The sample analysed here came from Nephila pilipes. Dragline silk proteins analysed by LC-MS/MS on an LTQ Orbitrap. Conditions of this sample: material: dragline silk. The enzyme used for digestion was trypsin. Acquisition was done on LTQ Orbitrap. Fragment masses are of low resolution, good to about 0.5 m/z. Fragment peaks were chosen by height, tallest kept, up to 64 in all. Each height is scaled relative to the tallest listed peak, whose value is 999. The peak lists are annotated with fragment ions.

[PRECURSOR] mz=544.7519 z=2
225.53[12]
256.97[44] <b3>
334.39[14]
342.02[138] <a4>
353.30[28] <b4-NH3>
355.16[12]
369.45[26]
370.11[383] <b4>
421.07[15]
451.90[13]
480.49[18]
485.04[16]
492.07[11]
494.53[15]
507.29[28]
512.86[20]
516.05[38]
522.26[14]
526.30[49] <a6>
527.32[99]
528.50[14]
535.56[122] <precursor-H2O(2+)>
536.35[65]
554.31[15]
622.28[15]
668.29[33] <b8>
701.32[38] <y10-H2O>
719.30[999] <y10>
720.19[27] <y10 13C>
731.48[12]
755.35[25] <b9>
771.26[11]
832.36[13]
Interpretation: AANIPSGGSGGGSG, probability 0.90
Modified residues: none | Bond coverage: 4 of 13 | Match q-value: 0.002 | From protein: Uncharacterized protein (NPIL_72661, A0A8X6MMH5) | Neutral mass: 1087.489 Da | Cleavage: one end was not made by the enzyme | Order taken from the database: A1-N3, P5-G8, G10-G14